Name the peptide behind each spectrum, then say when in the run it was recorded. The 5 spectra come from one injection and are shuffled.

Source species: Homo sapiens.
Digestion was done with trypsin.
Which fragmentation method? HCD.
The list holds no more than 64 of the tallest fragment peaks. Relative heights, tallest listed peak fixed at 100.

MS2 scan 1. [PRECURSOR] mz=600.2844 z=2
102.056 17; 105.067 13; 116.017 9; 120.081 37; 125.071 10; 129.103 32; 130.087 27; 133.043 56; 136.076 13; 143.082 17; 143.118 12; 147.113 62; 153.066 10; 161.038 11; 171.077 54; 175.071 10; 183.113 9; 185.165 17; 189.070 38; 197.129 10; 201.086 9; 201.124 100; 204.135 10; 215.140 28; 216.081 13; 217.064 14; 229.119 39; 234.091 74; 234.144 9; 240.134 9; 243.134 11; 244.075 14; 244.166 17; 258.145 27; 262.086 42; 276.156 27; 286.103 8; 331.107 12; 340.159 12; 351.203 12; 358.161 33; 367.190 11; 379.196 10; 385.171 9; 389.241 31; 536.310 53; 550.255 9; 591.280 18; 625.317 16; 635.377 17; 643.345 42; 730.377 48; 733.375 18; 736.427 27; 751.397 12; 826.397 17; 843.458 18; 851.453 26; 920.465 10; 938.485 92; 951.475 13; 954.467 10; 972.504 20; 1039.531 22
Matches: {"C[Carbamidomethyl]TSDTVFLEK": 0.99}
Ions assigned: 147.113 y1, 276.156 y2, 389.241 y3, 536.310 y4, 635.377 y5, 736.427 y6, 851.453 y7, 938.485 y8, 1039.531 y9, 262.086 b2, 129.103 y1-H2O, 130.087 y1-NH3, 258.145 y2-H2O, 244.075 b2-H2O, 331.107 b3-H2O, 133.043 a1, 234.091 a2, 591.280 p-H2O++, 183.113 int(TV-H2O), 201.124 int(TV), 215.140 int(LE-CO), 243.134 int(LE), 102.056 Imm-E, 120.081 Imm-F
RT: 81.0 min

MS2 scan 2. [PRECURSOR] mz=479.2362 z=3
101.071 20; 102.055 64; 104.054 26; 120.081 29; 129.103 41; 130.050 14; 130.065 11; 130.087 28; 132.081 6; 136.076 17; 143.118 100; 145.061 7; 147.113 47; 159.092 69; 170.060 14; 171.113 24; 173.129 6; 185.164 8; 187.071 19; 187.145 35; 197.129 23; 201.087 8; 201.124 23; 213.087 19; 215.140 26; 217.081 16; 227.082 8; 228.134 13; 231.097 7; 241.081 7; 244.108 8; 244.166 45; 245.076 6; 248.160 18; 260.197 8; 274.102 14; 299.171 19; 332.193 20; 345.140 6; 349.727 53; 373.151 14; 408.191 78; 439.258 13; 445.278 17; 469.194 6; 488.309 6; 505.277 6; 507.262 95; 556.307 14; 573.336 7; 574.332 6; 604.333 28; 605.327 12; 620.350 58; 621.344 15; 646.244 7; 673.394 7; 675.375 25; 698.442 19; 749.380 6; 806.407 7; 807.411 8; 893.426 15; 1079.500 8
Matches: {"AVWGESGELVC[Carbamidomethyl]TK": 0.99}
Ions assigned: 147.113 y1, 248.160 y2, 408.191 y3, 507.262 y4, 620.350 y5, 749.380 y6, 806.407 y7, 893.426 y8, 1079.500 y10, 171.113 b2, 129.103 y1-H2O, 130.087 y1-NH3, 143.118 a2, 274.102 int(GES), 373.151 int(WGE), 102.055 Imm-E, 159.092 Imm-W
RT: 109.2 min

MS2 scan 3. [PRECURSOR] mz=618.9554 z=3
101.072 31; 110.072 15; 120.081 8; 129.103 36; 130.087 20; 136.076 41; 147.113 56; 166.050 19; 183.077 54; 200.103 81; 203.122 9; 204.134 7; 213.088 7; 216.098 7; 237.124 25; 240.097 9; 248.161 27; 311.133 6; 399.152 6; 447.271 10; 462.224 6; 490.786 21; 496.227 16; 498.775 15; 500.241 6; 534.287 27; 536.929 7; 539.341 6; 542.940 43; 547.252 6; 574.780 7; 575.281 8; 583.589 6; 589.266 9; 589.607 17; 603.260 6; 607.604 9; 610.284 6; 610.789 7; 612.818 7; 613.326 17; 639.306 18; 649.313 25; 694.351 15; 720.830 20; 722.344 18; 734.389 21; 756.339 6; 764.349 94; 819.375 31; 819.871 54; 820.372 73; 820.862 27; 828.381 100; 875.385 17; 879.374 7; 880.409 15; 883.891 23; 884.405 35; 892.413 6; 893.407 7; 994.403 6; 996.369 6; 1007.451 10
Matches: {"AQQSYERLDN[Deamidated]DTNATK": 0.99}
Ions assigned: 147.113 y1, 248.161 y2, 534.287 y5, 649.313 y6, 764.349 y7, 879.374 y8, 574.780 y10++, 639.306 y11++, 720.830 y12++, 828.381 y14++, 892.413 y15++, 200.103 b2, 129.103 y1-H2O, 130.087 y1-NH3, 819.375 y14-H2O++, 819.871 y14-NH3++, 883.891 y15-NH3++, 183.077 b2-NH3, 311.133 b3-NH3, 216.098 int(QS), 101.072 Imm-Q, 136.076 Imm-Y, 575.281 y10++ iso1, 820.372 y14-NH3++ iso1
RT: 49.4 min

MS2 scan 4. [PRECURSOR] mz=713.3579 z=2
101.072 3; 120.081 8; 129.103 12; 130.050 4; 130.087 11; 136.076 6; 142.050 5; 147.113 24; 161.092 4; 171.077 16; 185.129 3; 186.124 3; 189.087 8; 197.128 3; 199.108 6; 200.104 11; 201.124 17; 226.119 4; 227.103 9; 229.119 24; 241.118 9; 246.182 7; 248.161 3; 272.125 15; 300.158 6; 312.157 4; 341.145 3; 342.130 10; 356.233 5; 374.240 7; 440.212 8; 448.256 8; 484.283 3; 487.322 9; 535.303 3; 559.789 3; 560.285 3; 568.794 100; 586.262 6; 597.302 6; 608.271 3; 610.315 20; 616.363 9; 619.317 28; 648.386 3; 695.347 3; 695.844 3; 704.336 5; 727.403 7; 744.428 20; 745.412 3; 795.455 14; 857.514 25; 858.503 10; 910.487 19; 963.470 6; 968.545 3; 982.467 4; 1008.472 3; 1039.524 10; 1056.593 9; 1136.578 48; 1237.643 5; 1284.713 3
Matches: {"TSTPEDFIRMTK": 0.99}
Ions assigned: 147.113 y1, 248.161 y2, 535.303 y4, 648.386 y5, 795.455 y6, 910.487 y7, 1039.524 y8, 1136.578 y9, 568.794 y9++, 619.317 y10++, 189.087 b2, 129.103 y1-H2O, 130.087 y1-NH3, 559.789 y9-H2O++, 560.285 y9-NH3++, 610.315 y10-H2O++, 171.077 b2-H2O, 272.125 b3-H2O, 161.092 a2, 199.108 int(TP), 227.103 int(PE), 342.130 int(PED), 120.081 Imm-F
RT: 113.6 min

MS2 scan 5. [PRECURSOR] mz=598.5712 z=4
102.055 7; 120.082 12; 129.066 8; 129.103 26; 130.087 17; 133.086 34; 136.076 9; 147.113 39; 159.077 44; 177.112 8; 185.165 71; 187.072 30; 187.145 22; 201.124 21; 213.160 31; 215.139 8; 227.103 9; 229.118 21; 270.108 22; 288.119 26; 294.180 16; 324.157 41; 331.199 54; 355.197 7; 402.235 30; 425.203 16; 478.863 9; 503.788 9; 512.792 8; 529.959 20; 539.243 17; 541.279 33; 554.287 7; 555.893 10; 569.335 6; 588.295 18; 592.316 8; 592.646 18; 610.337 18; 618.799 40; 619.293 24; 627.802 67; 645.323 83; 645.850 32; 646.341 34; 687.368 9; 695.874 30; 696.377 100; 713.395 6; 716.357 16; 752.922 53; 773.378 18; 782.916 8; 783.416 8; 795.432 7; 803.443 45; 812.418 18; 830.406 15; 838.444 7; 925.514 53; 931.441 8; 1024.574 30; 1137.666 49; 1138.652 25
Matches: {"VLSAARDPTLLPPETGGAGGEAPSK": 0.99}
Ions assigned: 147.113 y1, 331.199 y3, 402.235 y4, 588.295 y6, 645.323 y7, 716.357 y8, 773.378 y9, 830.406 y10, 931.441 y11, 627.802 y14++, 213.160 b2, 713.395 b7, 1024.574 b10, 512.792 b10++, 1137.666 b11, 569.335 b11++, 838.444 b17++, 129.103 y1-H2O, 130.087 y1-NH3, 618.799 y14-H2O++, 619.293 y14-NH3++, 696.377 b7-NH3, 503.788 b10-H2O++, 185.165 a2, 129.066 int(GA), 159.077 int(SA), 187.072 int(GE), 187.145 int(TL-CO), 201.124 int(LS), 215.139 int(TL), 227.103 int(PE), 270.108 int(ETG-H2O), 288.119 int(ETG), 324.157 int(PPE), 425.203 int(PPET), 539.243 int(PPETGG), 102.055 Imm-E
RT: 165.0 min